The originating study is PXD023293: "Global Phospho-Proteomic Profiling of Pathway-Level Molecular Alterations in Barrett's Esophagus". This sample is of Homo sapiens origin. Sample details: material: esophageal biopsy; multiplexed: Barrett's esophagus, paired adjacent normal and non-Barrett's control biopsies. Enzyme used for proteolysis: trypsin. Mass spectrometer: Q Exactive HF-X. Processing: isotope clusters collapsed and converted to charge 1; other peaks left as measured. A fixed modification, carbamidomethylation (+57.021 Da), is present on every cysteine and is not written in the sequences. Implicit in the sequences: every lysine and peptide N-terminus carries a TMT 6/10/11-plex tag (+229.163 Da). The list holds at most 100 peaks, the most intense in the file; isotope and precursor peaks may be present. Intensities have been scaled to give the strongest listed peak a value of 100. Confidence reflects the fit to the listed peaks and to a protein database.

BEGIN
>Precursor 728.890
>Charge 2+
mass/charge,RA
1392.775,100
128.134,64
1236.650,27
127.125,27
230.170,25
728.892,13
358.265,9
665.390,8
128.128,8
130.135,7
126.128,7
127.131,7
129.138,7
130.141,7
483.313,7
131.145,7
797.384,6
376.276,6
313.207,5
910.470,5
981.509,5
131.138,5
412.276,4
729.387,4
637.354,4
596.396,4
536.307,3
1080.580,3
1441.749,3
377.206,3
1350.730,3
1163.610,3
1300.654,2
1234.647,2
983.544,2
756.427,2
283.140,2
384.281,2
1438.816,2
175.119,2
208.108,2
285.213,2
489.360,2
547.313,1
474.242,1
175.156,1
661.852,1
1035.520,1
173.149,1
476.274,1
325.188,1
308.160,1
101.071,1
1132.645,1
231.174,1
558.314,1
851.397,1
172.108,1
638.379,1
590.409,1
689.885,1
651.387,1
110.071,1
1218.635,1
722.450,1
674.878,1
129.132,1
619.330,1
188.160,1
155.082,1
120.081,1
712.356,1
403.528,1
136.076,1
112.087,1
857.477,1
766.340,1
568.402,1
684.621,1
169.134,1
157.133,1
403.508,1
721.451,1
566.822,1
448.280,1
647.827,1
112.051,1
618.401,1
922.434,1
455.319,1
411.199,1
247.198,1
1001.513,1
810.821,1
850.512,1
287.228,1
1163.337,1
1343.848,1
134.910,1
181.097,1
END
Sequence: M(ox)VALCTCK
P(correct): 0.90
PTMs: oxidation on M1 | Monoisotopic mass: 1455.7654 Da | Backbone bonds with an ion: 7 of 7 | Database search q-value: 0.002 | Precursor neutral mass: 1455.765 Da | Order not shown by the fragments: none
Interpreted peaks: 126.128 tag reporter, 127.125 tag reporter, 127.131 tag reporter, 128.128 tag reporter, 128.134 tag reporter, 129.132 tag reporter, 129.138 tag reporter, 130.135 tag reporter, 130.141 tag reporter, 131.138 tag reporter, 131.145 tag reporter, 230.170 intact tag, 231.174 intact tag isotope, 358.265 y1-H2O, 376.276 y1, 377.206 b1, 412.276 b2-CH4SO, 448.280 a2, 476.274 b2, 483.313 b3-CH4SO, 536.307 y2, 547.313 b3, 596.396 b4-CH4SO, 637.354 y3, 728.892 prec 2+, 729.387 prec 2+ isotope, 756.427 b5-CH4SO, 797.384 y4, 857.477 b6-CH4SO, 910.470 y5, 981.509 y6, 1080.580 y7